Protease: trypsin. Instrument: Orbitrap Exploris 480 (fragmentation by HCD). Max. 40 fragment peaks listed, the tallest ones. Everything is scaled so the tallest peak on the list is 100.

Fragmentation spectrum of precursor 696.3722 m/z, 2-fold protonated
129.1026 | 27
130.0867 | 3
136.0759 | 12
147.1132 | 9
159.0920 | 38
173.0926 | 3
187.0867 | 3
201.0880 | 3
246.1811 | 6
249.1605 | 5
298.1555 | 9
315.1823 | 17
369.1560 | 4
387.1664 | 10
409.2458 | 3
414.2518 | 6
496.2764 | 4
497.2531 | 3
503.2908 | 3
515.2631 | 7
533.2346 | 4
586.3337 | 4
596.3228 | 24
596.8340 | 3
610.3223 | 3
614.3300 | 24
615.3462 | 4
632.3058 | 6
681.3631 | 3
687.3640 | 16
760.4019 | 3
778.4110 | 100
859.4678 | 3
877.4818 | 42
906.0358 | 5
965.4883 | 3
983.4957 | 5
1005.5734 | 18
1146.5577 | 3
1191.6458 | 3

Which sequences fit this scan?
#1 EAWKVPANSYVK	almost certain

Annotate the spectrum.
147.1132 y(1), 246.1811 y(2), 409.2458 y(3), 496.2764 y(4), 610.3223 y(5), 681.3631 y(6), 778.4110 y(7), 877.4818 y(8), 1005.5734 y(9), 503.2908 y(9)++, 1191.6458 y(10), 201.0880 b(2), 387.1664 b(3), 515.2631 b(4), 614.3300 b(5), 983.4957 b(9), 1146.5577 b(10), 129.1026 y(1)-H2O, 130.0867 y(1)-NH3, 760.4019 y(7)-H2O, 859.4678 y(8)-H2O, 369.1560 b(3)-H2O, 497.2531 b(4)-H2O, 965.4883 b(9)-H2O, 173.0926 a(2), 586.3337 a(5), 687.3640 prec-H2O++, 315.1823 internal WK, 414.2518 internal WKV, 533.2346 internal PANSY, 632.3058 internal PANSYV, 136.0759 Imm-Y, 159.0920 Imm-W